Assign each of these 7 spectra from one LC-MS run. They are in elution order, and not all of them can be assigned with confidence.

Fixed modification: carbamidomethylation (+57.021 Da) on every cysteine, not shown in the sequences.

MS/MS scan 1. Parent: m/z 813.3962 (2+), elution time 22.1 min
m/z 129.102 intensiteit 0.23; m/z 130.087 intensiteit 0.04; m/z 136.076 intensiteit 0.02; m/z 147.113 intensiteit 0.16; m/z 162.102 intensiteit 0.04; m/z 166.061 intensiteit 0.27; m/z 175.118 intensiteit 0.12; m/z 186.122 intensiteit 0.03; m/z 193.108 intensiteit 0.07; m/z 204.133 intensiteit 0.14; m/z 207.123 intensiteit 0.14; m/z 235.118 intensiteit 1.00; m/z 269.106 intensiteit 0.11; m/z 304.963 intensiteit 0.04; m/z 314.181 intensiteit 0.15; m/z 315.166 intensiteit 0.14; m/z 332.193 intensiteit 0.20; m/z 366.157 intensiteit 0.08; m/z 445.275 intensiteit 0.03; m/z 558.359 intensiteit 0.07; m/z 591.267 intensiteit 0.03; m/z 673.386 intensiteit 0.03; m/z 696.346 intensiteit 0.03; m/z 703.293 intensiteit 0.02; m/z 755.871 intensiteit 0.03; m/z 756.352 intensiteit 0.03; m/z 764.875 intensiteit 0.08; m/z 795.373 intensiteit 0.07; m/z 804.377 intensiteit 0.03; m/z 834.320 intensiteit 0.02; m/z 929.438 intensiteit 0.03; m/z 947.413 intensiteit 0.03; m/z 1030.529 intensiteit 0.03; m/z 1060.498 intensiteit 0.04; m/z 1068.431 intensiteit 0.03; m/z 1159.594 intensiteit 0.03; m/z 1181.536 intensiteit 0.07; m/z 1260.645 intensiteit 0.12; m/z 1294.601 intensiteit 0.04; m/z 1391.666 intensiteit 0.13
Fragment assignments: y1 (147.113) | y2 (204.133) | y3 (332.193) | y4 (445.275) | y5 (558.359) | y6 (673.386) | y10 (1159.594) | y11 (1260.645) | y12 (1391.666) | y12++ (696.346) | y13++ (764.875) | b2 (235.118) | b3 (366.157) | b9 (1068.431) | b10 (1181.536) | b10++ (591.267) | b11 (1294.601) | y1-H2O (129.102) | y1-NH3 (130.087) | y2-H2O (186.122) | y3-H2O (314.181) | y3-NH3 (315.166) | y13-H2O++ (755.871) | y13-NH3++ (756.352) | a2 (207.123) | int(HM) (269.106)
Call: PHMTEDNKDLIQGK
ID confidence: 99%
Mods: none

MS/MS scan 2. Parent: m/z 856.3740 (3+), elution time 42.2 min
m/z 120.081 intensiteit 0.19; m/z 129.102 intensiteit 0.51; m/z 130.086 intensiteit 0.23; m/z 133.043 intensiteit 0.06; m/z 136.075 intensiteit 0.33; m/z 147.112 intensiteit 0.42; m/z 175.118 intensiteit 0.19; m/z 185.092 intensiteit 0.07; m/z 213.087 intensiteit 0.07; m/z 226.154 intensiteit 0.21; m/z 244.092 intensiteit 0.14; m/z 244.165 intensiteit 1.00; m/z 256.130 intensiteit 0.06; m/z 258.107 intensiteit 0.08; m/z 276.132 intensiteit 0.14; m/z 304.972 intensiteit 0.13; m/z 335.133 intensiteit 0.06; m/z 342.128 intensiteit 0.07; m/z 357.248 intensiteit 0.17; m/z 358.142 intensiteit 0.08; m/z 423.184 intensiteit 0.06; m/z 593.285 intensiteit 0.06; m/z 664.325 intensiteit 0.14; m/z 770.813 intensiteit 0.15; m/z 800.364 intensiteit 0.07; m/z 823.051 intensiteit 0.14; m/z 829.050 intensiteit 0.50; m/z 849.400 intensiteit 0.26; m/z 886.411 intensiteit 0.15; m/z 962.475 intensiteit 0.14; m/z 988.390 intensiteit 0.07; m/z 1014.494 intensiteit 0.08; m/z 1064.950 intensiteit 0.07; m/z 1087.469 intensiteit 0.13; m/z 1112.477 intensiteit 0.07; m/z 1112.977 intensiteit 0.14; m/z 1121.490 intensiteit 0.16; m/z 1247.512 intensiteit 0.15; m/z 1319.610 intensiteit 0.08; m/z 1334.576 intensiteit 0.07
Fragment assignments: y1 (147.112) | y6 (593.285) | y7 (664.325) | y9 (849.400) | y10 (962.475) | y13 (1319.610) | b8 (988.390) | b9 (1087.469) | b10 (1247.512) | y1-H2O (129.102) | y1-NH3 (130.086) | int(PME) (358.142) | imm C(cam) (133.043) | imm Y (136.075)
Call: KHEDGEEYVCPMELGQASGSSQK via the M+1 peak
ID confidence: 90%
Mods: only the fixed ones

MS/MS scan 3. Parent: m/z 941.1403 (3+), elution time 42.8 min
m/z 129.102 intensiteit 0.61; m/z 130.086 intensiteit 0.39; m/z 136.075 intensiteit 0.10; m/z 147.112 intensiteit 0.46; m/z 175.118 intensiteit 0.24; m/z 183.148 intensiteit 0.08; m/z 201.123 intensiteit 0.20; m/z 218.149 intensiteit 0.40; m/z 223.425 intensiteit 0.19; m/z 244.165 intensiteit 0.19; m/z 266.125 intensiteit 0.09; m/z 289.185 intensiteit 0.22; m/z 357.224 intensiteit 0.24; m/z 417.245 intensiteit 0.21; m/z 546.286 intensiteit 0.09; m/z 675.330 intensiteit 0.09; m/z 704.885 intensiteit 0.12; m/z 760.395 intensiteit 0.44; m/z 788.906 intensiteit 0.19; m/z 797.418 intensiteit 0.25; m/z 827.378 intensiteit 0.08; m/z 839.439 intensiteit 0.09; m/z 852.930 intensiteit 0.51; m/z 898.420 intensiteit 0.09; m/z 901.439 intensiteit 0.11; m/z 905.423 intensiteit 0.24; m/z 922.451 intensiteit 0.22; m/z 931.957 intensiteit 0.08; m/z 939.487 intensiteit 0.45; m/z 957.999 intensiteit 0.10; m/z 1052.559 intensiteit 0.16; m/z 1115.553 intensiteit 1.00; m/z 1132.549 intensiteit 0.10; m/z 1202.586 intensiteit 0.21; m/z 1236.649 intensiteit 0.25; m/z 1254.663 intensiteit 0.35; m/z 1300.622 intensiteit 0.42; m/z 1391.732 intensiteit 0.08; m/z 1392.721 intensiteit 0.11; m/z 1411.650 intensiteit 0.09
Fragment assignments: y1 (147.112) | y2 (218.149) | y3 (289.185) | y4 (417.245) | y5 (546.286) | y6 (675.330) | y8 (905.423) | y10 (1115.553) | y12 (1300.622) | b2 (201.123) | b3 (357.224) | b8 (939.487) | b9 (1052.559) | b11 (1254.663) | b12 (1391.732) | b13++ (760.395) | b14++ (788.906) | b15++ (852.930) | b17++ (957.999) | y1-H2O (129.102) | y1-NH3 (130.086) | y13-NH3 (1411.650) | y17-H2O++ (931.957) | b8-NH3 (922.451) | b11-H2O (1236.649) | int(HQ) (266.125)
Call: VTRPQELDLTTHQGQPITEEEQAAK via the M+2 peak
ID confidence: 99%
Mods: none

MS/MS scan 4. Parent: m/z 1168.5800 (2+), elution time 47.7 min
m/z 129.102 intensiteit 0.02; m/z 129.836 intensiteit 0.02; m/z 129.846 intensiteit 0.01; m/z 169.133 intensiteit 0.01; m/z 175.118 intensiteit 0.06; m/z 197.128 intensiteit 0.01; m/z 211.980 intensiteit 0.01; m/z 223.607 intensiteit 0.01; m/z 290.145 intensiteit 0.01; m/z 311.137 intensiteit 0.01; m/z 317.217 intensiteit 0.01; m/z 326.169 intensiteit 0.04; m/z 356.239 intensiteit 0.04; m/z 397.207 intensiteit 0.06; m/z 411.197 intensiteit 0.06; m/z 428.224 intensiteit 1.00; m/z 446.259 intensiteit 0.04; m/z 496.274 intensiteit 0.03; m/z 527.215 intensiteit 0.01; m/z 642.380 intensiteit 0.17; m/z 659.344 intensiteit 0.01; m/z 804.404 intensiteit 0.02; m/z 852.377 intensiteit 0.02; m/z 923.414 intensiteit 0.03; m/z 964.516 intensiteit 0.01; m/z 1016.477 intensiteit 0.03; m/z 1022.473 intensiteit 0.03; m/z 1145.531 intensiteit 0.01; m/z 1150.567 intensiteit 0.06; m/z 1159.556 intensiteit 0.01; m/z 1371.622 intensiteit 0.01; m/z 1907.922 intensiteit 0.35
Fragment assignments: y1 (175.118) | y6 (659.344) | y9 (1016.477) | y10 (1145.531) | y12 (1371.622) | y17 (1907.922) | b4 (428.224) | b9 (964.516) | b4-NH3 (411.197) | parent-NH3++ (1159.556)
Call: RVGDPPQTLPEEPMEVQGAER via the M+1 peak
ID confidence: 90%
Mods: none

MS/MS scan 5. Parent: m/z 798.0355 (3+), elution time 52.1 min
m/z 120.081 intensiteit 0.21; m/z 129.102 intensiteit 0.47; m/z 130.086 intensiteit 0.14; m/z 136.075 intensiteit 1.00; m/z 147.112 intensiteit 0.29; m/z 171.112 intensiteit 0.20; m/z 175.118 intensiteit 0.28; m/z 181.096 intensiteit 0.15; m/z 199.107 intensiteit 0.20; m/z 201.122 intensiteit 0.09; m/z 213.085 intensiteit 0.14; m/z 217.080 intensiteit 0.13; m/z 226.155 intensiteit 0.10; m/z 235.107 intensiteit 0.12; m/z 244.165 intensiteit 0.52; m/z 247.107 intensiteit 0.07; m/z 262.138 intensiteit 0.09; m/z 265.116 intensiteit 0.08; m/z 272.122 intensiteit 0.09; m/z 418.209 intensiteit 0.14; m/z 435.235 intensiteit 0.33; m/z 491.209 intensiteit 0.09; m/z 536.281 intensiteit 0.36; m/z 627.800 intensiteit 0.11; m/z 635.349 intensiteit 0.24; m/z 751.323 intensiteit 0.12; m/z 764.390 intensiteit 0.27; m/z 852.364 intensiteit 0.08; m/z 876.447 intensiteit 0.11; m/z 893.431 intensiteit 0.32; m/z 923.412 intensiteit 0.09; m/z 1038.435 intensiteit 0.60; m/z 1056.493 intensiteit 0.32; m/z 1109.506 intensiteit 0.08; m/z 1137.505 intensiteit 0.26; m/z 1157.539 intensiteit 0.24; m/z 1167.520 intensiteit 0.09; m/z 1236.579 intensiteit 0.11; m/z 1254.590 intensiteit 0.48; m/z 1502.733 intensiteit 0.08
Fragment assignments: y1 (175.118) | y3 (435.235) | y4 (536.281) | y5 (635.349) | y6 (764.390) | y7 (893.431) | y8 (1056.493) | y9 (1157.539) | y10 (1254.590) | y10++ (627.800) | b6 (751.323) | b7 (852.364) | b8 (923.412) | b9 (1038.435) | b10 (1137.505) | y3-NH3 (418.209) | y10-H2O (1236.579) | b2-NH3 (199.107) | a10 (1109.506) | int(VT) (201.122) | int(SE) (217.080) | int(TY-H2O) (247.107) | int(TY) (265.116) | int(PTYE) (491.209) | imm Y (136.075)
Call: KSEQYDTADVPTYEEVTPYR via the M+1 peak
ID confidence: 99%
Mods: none

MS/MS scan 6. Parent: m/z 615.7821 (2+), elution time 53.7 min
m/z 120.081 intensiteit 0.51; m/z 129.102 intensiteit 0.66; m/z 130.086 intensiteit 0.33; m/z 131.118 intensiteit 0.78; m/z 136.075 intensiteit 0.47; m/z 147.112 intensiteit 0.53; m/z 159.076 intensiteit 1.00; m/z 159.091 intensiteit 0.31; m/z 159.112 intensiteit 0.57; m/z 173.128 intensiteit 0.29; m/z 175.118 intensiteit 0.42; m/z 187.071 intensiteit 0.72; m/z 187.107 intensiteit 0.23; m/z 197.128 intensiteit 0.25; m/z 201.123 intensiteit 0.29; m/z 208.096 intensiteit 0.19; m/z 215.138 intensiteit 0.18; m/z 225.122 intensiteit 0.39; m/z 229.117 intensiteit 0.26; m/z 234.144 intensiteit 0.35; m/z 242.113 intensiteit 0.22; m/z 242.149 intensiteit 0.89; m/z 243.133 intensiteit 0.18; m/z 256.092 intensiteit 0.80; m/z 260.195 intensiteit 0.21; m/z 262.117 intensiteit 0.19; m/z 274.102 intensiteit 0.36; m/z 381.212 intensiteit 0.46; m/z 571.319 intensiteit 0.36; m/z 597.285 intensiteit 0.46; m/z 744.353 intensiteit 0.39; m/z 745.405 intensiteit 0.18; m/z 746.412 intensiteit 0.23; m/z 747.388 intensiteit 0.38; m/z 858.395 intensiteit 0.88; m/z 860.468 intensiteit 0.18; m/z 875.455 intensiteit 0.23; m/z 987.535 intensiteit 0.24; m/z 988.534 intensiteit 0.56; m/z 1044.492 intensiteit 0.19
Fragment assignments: y1 (147.112) | y2 (234.144) | y3 (381.212) | y5 (597.285) | y6 (744.353) | y7 (858.395) | y9 (1044.492) | b2 (187.071) | b3 (274.102) | y1-H2O (129.102) | y1-NH3 (130.086) | b3-H2O (256.092) | a2 (159.076) | int(SV-CO) (159.112) | int(SV) (187.107) | int(NF) (262.117) | imm F (120.081)
Call: DASVNFSEFSK
ID confidence: 99%
Mods: none

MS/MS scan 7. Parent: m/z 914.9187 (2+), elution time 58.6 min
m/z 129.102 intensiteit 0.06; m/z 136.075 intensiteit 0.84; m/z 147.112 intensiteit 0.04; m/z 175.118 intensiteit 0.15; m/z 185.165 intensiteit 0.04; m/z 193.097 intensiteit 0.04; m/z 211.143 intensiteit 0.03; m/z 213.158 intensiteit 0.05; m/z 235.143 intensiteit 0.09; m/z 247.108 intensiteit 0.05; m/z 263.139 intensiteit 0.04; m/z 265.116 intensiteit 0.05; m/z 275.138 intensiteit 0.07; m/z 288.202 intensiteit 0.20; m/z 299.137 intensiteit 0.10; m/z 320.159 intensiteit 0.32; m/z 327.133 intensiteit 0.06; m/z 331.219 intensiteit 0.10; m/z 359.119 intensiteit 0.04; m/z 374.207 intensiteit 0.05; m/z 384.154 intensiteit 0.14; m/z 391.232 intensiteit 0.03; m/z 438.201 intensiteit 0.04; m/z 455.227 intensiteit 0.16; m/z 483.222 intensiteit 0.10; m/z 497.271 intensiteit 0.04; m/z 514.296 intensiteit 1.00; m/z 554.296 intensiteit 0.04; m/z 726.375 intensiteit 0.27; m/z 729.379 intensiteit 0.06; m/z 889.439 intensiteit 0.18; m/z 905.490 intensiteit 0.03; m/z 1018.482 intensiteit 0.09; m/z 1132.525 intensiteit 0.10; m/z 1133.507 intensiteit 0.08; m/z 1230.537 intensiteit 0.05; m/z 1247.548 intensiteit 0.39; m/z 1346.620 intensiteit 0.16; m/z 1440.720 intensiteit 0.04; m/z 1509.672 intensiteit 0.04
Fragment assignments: y1 (175.118) | y2 (288.202) | y4 (514.296) | y6 (726.375) | y7 (889.439) | y8 (1018.482) | y9 (1133.507) | y10 (1247.548) | y11 (1346.620) | y12 (1509.672) | b3 (320.159) | b4 (483.222) | y4-NH3 (497.271) | a2 (129.102) | a4 (455.227) | int(YV-CO) (235.143) | int(YV) (263.139) | int(YY-CO) (299.137) | int(YY) (327.133) | int(NN(+0.98)E) (359.119) | int(GYY) (384.154) | imm Y (136.075)
Call: VGYYVNN(+0.98)EYPDPELR
ID confidence: 65%
Also possible: VGYYVN(+0.98)NEYPDPELR - 35%

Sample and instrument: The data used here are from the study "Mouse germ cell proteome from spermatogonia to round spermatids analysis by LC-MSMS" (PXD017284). The analysed material came from Mus musculus. Sample details: material: male germ cells; fraction: fraction 1. Enzymatic digestion was performed using trypsin. Instrument: Q Exactive HF; fragmentation: HCD.